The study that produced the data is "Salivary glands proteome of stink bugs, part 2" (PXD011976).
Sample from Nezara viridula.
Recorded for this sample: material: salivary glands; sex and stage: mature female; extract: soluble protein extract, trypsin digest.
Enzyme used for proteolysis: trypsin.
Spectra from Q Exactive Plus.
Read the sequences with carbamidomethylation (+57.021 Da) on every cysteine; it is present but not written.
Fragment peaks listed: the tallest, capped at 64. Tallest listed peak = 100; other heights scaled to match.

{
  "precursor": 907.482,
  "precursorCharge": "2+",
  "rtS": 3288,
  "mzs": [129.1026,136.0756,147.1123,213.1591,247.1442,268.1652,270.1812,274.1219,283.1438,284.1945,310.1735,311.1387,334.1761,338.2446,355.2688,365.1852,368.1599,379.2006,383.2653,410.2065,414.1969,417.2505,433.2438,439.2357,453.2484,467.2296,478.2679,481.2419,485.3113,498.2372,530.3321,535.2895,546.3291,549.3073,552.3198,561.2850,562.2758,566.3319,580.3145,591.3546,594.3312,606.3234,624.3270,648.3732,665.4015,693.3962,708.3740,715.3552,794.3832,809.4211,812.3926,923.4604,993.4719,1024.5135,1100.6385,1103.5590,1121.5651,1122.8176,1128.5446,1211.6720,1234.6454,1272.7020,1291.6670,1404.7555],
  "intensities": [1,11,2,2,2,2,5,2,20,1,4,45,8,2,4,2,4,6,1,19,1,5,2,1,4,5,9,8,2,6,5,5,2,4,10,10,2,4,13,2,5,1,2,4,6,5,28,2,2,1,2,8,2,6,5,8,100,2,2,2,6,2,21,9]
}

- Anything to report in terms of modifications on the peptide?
  Nope.

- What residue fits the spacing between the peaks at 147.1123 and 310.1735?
  Taking the difference yields 163.0612, in agreement with tyrosine (Y), residue mass 163.0633.

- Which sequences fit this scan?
  YFVLGLPTGGTPLGMYK (confidence 0.99)

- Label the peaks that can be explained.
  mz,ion
129.1026,y1-H2O
136.0756,Imm-Y
147.1123,y1
213.1591,int. VL
247.1442,int. FV
268.1652,int. GLP
270.1812,int. VLG
283.1438,a2
284.1945,int. LGL
310.1735,y2
311.1387,b2
383.2653,int. VLGL
410.2065,b3
414.1969,int. PTGGT
417.2505,int. FVLG
498.2372,y4
552.3198,a5
561.2850,y11(2+)
580.3145,b5
665.4015,a6
693.3962,b6
708.3740,y6
809.4211,y7
923.4604,y9
1024.5135,y10
1103.5590,y11-H2O
1121.5651,y11
1234.6454,y12
1291.6670,y13
1404.7555,y14